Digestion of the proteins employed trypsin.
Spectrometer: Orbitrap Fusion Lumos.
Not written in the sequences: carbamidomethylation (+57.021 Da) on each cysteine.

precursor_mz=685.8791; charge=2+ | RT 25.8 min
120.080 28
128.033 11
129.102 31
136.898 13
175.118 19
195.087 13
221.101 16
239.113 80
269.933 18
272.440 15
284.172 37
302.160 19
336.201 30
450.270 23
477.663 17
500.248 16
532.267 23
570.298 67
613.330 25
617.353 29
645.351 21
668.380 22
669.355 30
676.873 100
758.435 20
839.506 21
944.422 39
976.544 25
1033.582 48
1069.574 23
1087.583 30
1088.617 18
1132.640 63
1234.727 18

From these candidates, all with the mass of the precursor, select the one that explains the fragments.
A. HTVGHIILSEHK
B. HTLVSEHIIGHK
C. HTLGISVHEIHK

(A)

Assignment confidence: 0.99
Marked peaks: y1-H2O+ (129.10), int. GH (195.09), b2-H2O+ (221.10), b2+ (239.11), y2+ (284.17), y4+ (500.25), b5+ (532.27), y5+ (613.33), y11++ (617.35), b6+ (645.35), prec-H2O++ (676.87), b7+ (758.44), y7+ (839.51), y8+ (976.54), y9+ (1033.58), b10-H2O+ (1069.57), b10+ (1087.58), y10+ (1132.64)